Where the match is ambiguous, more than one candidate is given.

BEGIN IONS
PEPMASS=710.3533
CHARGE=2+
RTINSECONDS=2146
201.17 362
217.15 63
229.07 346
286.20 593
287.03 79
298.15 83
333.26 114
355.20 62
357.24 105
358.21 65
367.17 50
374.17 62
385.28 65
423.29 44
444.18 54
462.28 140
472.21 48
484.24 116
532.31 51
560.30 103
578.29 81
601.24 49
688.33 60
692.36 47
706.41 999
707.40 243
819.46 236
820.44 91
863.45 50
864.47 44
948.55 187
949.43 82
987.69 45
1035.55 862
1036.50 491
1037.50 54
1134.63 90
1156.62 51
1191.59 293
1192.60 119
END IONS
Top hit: DLGVSEIPFEGEK, 99%
Mods: none
Molecular formula: C63H98N14O23
Calculated mass: 1418.6929 Da
Error: -0.6 ppm
Matched intensity: 83%
Bonds covered: 8 of 12
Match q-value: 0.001
Precursor neutral mass: 1418.692 Da
Termini: one end was not made by the enzyme
Peaks accounted for:
201.17,a2
229.07,b2
286.20,b3
333.26,y3
357.24,a4
367.17,b4-H2O
385.28,b4
462.28,y4
472.21,b5
601.24,b6
688.33,y6-H2O
706.41,y6
707.40,y6 isotope
819.46,y7
820.44,y7 isotope
948.55,y8
949.43,y8 isotope
1035.55,y9
1036.50,y9 isotope
1134.63,y10
1191.59,y11
1192.60,y11 isotope

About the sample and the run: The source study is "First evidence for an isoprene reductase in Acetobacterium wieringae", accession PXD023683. Sample conditions: organism: enrichment culture (Acetobacterium wieringae and Comamonas sp.); material: cells; medium: H2/bicarbonate minimal medium; treatment: isoprene; time: 10 days. Cleaved with trypsin. Spectra were recorded on Orbitrap Fusion Lumos using HCD fragmentation. The fragment scans are low resolution (about ±0.5 m/z).